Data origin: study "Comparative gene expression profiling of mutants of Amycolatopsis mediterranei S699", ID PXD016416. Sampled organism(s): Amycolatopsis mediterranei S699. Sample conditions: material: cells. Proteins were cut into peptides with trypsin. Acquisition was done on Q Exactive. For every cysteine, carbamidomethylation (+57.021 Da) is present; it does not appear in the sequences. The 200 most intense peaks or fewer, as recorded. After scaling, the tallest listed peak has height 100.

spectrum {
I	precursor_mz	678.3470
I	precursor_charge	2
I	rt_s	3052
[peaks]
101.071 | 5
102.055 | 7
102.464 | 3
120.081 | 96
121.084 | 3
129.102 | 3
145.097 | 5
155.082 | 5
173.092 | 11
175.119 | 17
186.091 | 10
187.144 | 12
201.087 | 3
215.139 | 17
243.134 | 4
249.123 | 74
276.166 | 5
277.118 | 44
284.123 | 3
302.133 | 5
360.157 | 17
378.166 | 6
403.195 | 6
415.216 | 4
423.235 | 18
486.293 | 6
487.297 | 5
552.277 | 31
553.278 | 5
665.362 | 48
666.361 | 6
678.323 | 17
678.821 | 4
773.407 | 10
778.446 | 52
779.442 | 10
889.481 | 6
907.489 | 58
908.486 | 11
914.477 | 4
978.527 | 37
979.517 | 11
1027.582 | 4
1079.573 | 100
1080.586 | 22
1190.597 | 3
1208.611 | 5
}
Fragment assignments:
m/z 175.119: y1 +R
m/z 276.166: y2 +T
m/z 423.235: y3 +F
m/z 552.277: y4 +E
m/z 665.362: y5 +L
m/z 778.446: y6 +L
m/z 907.489: y7 +E
m/z 978.527: y8 +A
m/z 1079.573: y9 +T
m/z 1208.611: y10 +E
m/z 277.118: b2 +FE
m/z 378.166: b3 +T
m/z 889.481: y7-H2O
m/z 1190.597: y10-H2O
m/z 360.157: b3-H2O
m/z 249.123: a2
m/z 145.097: TA-CO internal
m/z 155.082: TA-H2O internal
m/z 173.092: TA internal
m/z 201.087: AE internal
m/z 215.139: EL-CO internal
m/z 243.134: EL internal
m/z 284.123: ETA-H2O internal
m/z 302.133: ETA internal
m/z 415.216: TAEL internal
m/z 102.055: E immonium
m/z 120.081: F immonium
m/z 121.084: F immonium+i
m/z 553.278: y4+i
m/z 666.361: y5+i
m/z 779.442: y6+i
m/z 908.486: y7+i
Peptide call: FETAELLEFTR, 99%
Modifications: none; Formula: C62H94N14O20; Calculated mass: 1354.6769 Da; Cleavages seen: 10 of 10; Protein match: Enoyl-CoA hydratase (RAM_35755, A0A9R0UC32); Position in protein: 88-98